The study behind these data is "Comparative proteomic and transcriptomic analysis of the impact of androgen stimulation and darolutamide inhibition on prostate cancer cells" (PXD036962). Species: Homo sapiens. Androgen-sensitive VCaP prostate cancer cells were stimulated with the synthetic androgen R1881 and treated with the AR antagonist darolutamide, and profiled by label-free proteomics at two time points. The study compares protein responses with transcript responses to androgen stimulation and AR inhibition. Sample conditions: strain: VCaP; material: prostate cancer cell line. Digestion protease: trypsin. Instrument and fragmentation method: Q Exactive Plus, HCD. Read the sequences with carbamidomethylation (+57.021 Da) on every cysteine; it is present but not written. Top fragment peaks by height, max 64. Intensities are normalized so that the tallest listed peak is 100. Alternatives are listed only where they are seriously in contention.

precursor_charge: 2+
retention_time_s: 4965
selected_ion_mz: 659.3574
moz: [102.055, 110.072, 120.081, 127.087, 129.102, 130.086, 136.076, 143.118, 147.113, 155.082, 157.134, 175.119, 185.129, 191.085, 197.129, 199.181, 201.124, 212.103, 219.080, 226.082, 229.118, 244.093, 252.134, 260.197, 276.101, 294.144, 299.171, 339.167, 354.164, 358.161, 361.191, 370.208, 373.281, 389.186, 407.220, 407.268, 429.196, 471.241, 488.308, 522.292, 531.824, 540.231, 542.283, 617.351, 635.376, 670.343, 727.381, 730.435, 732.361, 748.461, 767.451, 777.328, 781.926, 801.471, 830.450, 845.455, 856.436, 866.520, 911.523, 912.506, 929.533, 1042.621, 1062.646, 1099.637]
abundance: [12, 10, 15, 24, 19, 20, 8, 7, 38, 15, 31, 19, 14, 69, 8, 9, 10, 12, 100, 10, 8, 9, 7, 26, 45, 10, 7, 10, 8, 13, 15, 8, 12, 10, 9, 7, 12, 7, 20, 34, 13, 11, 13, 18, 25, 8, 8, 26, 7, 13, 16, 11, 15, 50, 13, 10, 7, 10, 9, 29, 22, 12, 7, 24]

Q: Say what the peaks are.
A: 147.113 is y(1) +K; 260.197 is y(2) +I; 373.281 is y(3) +I; 488.308 is y(4) +D; 617.351 is y(5) +E; 730.435 is y(6) +L; 801.471 is y(7) +A; 929.533 is y(8) +Q; 1042.621 is y(9) +L; 1099.637 is y(10) +G; 219.080 is b(2) +M(+15.99)A; 276.101 is b(3) +G; 389.186 is b(4) +L; 129.102 is y(1)-H2O; 130.086 is y(1)-NH3; 911.523 is y(8)-H2O; 912.506 is y(8)-NH3; 155.082 is b(2)-CH4SO; 212.103 is b(3)-CH4SO; 191.085 is a(2); 361.191 is a(4); 157.134 is int. AL-CO; 185.129 is int. AL; 201.124 is int. DI-CO; 229.118 is int. DI; 299.171 is int. GLQ; 358.161 is int. LED; 370.208 is int. AGLQ; 429.196 is int. ALED; 102.055 is imm E

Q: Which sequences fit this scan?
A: M(+15.99)AGLQALEDIIK
Posterior probability: 0.99

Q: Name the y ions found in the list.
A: y1, y2, y3, y4, y5, y6, y7, y8, y9 and y10.

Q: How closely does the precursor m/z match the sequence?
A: With a calculated m/z of 659.3578, the error comes to -0.6 ppm.

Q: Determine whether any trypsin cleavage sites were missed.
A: Count: 0.

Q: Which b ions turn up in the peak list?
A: b2, b3 and b4.